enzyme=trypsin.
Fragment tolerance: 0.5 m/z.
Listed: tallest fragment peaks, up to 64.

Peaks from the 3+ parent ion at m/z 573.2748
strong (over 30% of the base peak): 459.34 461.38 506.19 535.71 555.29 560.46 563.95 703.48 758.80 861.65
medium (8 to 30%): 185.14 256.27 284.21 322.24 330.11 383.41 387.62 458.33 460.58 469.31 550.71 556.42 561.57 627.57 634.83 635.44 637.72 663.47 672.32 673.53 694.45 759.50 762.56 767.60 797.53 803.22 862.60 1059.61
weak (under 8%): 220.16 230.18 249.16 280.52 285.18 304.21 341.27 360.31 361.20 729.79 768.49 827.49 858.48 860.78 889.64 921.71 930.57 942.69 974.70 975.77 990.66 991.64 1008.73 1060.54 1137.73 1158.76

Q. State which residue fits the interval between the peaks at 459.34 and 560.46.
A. Gap: 101.12 | Match: threonine (T) | Residue mass: 101.05

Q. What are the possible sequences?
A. LAQHMTDFDVTHHR(+10) (very strong)

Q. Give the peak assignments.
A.
185.14: y1 or b2
230.18: y3++
304.21: y2-H2O
322.24: y2
459.34: y3
461.38: y7++
535.71: y13+++
560.46: y4
634.83: y10++
694.45: y11-H2O++
703.48: y11++
767.60: y12++ or b13++
797.53: b7
803.22: y13++
921.71: y7
1059.61: b9
1060.54: b9 13C
1137.73: y9
1158.76: b10

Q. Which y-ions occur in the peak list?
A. y2, y3, y4, y7, y9, y10, y11 and y13.

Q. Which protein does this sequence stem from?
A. Peroxide-responsive repressor PerR (perR, Q9RQL3), residues 122 to 135.